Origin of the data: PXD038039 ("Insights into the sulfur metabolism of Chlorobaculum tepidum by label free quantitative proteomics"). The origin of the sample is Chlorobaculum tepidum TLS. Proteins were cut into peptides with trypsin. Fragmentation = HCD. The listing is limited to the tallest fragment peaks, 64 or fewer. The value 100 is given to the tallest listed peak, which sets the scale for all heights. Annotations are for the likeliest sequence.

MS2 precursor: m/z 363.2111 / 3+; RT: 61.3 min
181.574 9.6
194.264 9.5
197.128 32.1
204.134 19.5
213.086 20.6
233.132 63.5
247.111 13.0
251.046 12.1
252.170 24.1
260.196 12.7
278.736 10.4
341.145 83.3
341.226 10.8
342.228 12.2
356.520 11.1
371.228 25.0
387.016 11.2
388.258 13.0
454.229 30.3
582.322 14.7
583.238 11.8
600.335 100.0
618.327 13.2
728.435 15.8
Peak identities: 600.34 y5 | 341.15 internal-PDQ | 454.23 internal-PDQI | 371.23 y3-NH3 | 728.44 y6 | 582.32 y5-H2O | 388.26 y3 | 247.11 b2 | 260.20 y2
Matches:
- VM(+15.99)LKPDQIK | 99%
Modified residues: oxidation on M2
Mass error: +0.7 ppm
Intensity explained: 53%
Species: Chlorobaculum tepidum